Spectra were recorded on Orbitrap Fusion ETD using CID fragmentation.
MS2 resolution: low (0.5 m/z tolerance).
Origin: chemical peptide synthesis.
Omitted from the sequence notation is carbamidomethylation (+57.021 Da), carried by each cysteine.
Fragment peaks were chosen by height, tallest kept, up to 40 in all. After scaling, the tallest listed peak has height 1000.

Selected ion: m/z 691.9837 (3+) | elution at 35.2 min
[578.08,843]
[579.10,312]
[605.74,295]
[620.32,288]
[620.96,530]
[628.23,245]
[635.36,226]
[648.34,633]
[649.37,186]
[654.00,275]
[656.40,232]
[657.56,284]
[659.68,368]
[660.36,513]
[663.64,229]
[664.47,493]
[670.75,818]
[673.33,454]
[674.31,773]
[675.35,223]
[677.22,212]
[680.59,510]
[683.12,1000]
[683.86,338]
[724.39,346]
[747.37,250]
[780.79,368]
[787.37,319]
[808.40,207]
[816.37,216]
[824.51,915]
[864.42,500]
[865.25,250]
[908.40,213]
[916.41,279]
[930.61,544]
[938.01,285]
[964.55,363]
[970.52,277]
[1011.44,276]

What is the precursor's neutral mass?
It comes to 2072.929 Da, via (m/z − 1.00728) × 3.

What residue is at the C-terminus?
K, lysine.

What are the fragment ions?
y5 at 673.33 | y6 at 787.37 | y7 at 916.41 | y13²⁺ at 816.37 | y15²⁺ at 930.61 | y15³⁺ at 620.96 | b8 at 864.42 | b9 at 1011.44 | b16²⁺ at 964.55 | b11-H2O²⁺ at 635.36 | y9²⁺ or b15³⁺ at 605.74 | y12²⁺ or b7-H2O at 747.37 | b8 M+1 at 865.25

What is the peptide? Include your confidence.
1) DVNDHSPVFFENEM(+15.99)HLK: high

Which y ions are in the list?
y5, y6, y7, y13 and y15.

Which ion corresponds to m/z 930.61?
The m/z 930.61 peak is y15²⁺, meaning the last 15 residues (NDHSPVFFENEMHLK), charge 2+.